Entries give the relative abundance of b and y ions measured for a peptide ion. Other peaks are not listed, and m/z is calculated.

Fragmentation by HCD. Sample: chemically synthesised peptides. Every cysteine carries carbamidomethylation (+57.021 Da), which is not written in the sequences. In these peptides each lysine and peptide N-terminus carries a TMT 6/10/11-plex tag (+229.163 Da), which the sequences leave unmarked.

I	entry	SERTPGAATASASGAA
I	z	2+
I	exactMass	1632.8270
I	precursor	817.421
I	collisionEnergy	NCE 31
#mz|Rel. Int.|Annotation
772.897|9999|b15^2
737.378|7499|b14^2
708.868|5800|b13^2
665.352|4499|b12^2
629.833|3300|b11^2
586.317|1400|b10^2
305.146|800|y4
550.799|700|b9^2
703.394|600|b4
161.092|500|y2
446.245|500|b2
931.448|500|y12
1171.627|500|b10
1329.696|500|b12
376.183|400|y5
999.542|400|b8
1258.659|400|b11
218.114|300|y3
463.215|300|y6
500.275|300|b8^2
602.346|300|b3
928.505|300|b7
1100.590|300|b9
317.202|200|b1
534.252|200|y7
1188.597|200|y14
635.299|100|y8
857.468|100|b6
1416.728|100|b13

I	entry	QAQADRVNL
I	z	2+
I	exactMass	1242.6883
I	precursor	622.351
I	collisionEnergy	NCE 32
#mz|Rel. Int.|Annotation
501.314|9999|y4
743.389|9643|b5
358.229|9462|b1
556.804|7856|b8^2
450.248|7499|b6^2
886.474|6786|y8
429.266|3393|b2
628.362|2678|b4
815.437|2142|y7
499.783|1964|b7^2
687.378|1964|y6
246.145|1786|y2

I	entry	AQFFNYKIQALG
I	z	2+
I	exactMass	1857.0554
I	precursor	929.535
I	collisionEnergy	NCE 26
#mz|Rel. Int.|Annotation
892.019|9999|b11^2
835.477|6298|b10^2
799.958|4799|b9^2
735.929|2600|b8^2
679.387|1600|b7^2
429.266|700|b2
301.207|600|b1
576.334|600|b3
1429.804|600|y10
723.403|500|b4
858.561|500|y6
1135.667|500|y8
1282.736|500|y9
837.446|400|b5
1000.509|400|b6
1021.624|400|y7
1470.851|300|b8
1357.767|200|b7
388.219|100|y4

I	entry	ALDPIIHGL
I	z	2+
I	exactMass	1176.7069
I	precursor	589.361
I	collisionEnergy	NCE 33
#mz|Rel. Int.|Annotation
326.182|9999|y3
529.318|9501|b3
852.539|6201|b6
739.455|5400|b5
495.303|3300|b7^2
523.813|2300|b8^2
649.403|1899|y6
626.371|1500|b4
439.266|1200|y4
414.291|600|b2
301.207|400|b1
189.123|100|y2

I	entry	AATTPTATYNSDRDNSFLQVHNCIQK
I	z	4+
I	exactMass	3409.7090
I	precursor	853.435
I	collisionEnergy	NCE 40
#mz|Rel. Int.|Annotation
891.492|9999|y5
376.276|8598|y1
574.340|8300|b4
504.334|7797|y2
1142.556|6498|b19^2
777.449|6401|y4
1021.984|5800|b17^2
1078.526|5097|b18^2
948.450|4899|b16^2
617.418|4199|y3
301.207|3798|b1
473.292|3798|b3
1028.551|3701|y6
514.779|3000|y6^2
372.244|2800|b2
843.477|1899|b7
847.913|1800|b14^2
1192.090|1600|b20^2
628.343|1500|y8^2
772.440|1400|b6
944.525|1400|b8
904.934|1200|b15^2
1127.619|1100|y7
1107.588|600|b9
916.470|500|y13^2
671.393|300|b5

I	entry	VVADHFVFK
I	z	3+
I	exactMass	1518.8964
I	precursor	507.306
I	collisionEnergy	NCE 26
#mz|Rel. Int.|Annotation
376.219|9999|b5^2
523.344|7597|y2
449.753|7299|b6^2
622.413|6201|y3
614.371|3798|b4
499.287|3601|b7^2
769.481|2199|y4
751.430|1899|b5
376.276|1600|y1
453.774|700|y5^2
572.821|400|b8^2
385.244|100|y4^2

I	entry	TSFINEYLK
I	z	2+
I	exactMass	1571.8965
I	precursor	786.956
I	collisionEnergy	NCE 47
#mz|Rel. Int.|Annotation
418.250|9999|b2
565.318|7499|b3
376.276|6498|y1
331.218|5898|b1
792.445|2800|b5
678.402|2600|b4
489.360|2300|y2
921.488|1600|b6
652.423|1500|y3
895.509|600|y5
781.466|400|y4
1084.551|200|b7
1008.593|100|y6

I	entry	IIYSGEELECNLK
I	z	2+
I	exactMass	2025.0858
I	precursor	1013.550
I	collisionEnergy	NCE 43
#mz|Rel. Int.|Annotation
343.254|9999|b1
456.338|5000|b2
376.276|3501|y1
892.476|1999|y5
619.402|1700|b3
763.433|1600|y4
1021.540|1500|b7
489.360|1400|y2
706.434|1000|b4
603.403|800|y3
1134.603|500|y7
1005.560|400|y6
1263.645|400|y8
1320.667|200|y9
1407.699|200|y10

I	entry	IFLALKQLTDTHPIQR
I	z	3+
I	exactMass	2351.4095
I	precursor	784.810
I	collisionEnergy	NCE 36
#mz|Rel. Int.|Annotation
175.119|9999|y1
751.421|9472|y6
801.505|9208|b10^2
343.254|8686|b1
1005.589|5000|y15^2
513.314|4211|y4
1080.580|3156|y9
490.323|2895|b2
572.897|2895|b6^2
636.926|2632|b7^2
674.444|2632|b4
967.496|2632|y8
852.029|2368|b11^2
875.512|2368|y13^2
920.558|2368|b12^2
603.407|2106|b3
693.468|2106|b8^2
1208.638|1842|y10
650.373|1578|y5
787.528|1578|b5
932.054|1578|y14^2
743.992|1316|b9^2
783.452|1316|y11^2
839.994|1053|y12^2
866.448|1053|y7
303.178|789|y2

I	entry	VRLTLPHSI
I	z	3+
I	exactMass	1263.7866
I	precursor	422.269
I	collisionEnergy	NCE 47
#mz|Rel. Int.|Annotation
110.071|9999|immonium H
350.239|8197|b4^2
243.174|4899|b2^2
406.781|2900|b5^2
132.102|2600|y1
329.239|2099|b1
699.471|1300|b4
219.134|1000|y2
299.716|900|b3^2
485.340|700|b2
455.308|600|b6^2
356.193|300|y3
598.424|300|b3
812.556|200|b5

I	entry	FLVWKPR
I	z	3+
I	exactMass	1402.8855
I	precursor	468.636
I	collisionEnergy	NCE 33
#mz|Rel. Int.|Annotation
566.868|9999|b5^2
272.172|2800|y2
175.119|2600|y1
490.323|2600|b2
514.334|2099|y6^2
589.391|1800|b3
377.239|1400|b1
457.792|1000|y5^2
615.394|1000|b6^2
408.258|800|y4^2
815.509|500|y4
315.218|400|y3^2
775.470|300|b4
629.430|200|y3
914.577|200|y5
1027.661|200|y6